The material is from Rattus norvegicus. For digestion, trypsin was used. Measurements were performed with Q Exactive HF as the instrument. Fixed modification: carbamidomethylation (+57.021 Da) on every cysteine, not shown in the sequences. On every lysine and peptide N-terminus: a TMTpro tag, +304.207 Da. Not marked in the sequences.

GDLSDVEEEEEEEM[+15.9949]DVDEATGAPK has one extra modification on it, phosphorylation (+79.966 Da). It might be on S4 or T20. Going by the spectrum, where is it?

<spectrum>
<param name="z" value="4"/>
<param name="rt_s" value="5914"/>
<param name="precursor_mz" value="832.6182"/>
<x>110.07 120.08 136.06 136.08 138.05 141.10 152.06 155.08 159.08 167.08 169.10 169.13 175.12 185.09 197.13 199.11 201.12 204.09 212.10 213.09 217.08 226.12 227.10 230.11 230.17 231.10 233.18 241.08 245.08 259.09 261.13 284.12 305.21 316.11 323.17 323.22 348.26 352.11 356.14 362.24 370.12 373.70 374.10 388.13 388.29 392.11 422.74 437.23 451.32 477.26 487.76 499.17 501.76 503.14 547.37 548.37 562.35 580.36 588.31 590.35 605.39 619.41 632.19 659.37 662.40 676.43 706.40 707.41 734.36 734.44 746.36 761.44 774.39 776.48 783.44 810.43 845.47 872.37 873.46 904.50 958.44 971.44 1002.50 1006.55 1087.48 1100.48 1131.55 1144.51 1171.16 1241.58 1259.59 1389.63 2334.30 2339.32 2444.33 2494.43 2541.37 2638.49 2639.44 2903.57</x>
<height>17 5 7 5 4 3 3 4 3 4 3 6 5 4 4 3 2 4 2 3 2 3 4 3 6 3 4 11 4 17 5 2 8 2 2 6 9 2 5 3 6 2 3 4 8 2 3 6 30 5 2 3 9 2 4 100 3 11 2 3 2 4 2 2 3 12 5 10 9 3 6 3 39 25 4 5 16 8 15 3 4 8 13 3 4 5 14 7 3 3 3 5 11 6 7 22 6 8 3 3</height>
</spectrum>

S4 is the modified position, so the peptide reads GDLS[+79.9663]DVEEEEEEEM[+15.9949]DVDEATGAPK. Agreement with b5 at 872.37, b6 at 971.44 and b7 at 1100.48 is found for S4 but not for T20.

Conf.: 99%
Annotated peaks: 451.32 -> y1, 548.37 -> y2, 619.41 -> y3, 676.43 -> y4, 362.24 -> b1, 477.26 -> b2, 590.35 -> b3, 872.37 -> b5, 971.44 -> b6, 1100.48 -> b7, 659.37 -> b4-H3PO4, 774.39 -> b5-H3PO4, 873.46 -> b6-H3PO4, 1002.50 -> b7-H3PO4, 1131.55 -> b8-H3PO4, 1389.63 -> b10-H3PO4, 562.35 -> a3, 212.10 -> internal ATG-H2O, 226.12 -> internal GAP, 230.11 -> internal ATG, 316.11 -> internal DEA, 370.12 -> internal EEE-H2O, 374.10 -> internal EM[+15.9949]D-H2O, 388.13 -> internal EEE, 392.11 -> internal EM[+15.9949]D, 305.21 -> intact tag